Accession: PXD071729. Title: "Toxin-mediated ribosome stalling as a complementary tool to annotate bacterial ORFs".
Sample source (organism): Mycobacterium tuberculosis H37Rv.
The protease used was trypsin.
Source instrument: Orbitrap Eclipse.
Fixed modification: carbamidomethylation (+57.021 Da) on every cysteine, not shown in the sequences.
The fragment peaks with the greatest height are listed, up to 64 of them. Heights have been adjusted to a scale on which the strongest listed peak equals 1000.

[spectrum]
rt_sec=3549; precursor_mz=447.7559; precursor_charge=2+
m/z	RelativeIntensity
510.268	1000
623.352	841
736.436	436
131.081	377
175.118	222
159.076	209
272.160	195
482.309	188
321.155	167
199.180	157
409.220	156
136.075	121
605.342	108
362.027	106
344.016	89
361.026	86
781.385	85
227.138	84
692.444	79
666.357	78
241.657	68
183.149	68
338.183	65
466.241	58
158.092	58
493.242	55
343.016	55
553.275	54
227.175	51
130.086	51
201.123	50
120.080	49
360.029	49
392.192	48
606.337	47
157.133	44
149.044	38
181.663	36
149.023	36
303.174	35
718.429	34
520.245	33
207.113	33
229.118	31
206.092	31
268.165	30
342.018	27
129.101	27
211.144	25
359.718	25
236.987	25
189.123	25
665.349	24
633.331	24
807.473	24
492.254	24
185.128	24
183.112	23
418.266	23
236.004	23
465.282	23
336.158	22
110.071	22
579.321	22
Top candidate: SALLTAYR
Match confidence: 99%
Theoretical neutral mass: 893.4971 Da
Precursor mass error: +0.2 ppm
Matched intensity: 70%
Bonds covered: 7 of 7
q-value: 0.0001
Protein match: Transcription termination/antitermination protein NusA (nusA, P9WIV3)
Protein positions: 28-35
Species: Mycobacterium tuberculosis
Observed mass: 893.497 Da
Order taken from the database: none
What each peak is: y1 175.118 | y2 338.183 | y3 409.220 | y4 510.268 | y5 623.352 | y6 736.436 | y7 807.473 | b2 159.076 | b3 272.160 | y1-NH3 158.092 | y2-NH3 321.155 | y3-NH3 392.192 | y4-H2O 492.254 | y4-NH3 493.242 | y5-H2O 605.342 | y5-H2O++ 303.174 | y6-H2O 718.429 | y6-H2O++ 359.718 | a2 131.081 | int AL-CO 157.133 | int AL 185.128 | int LL-CO 199.180 | int LL 227.175 | int TAY 336.158 | Imm-Y 136.075
Probable co-eluting peptide: LDLSQYR/2 at m/z 447.74, with b2 229.118 | y3 466.241 | y4 553.275 | y5 666.357 | y6 781.385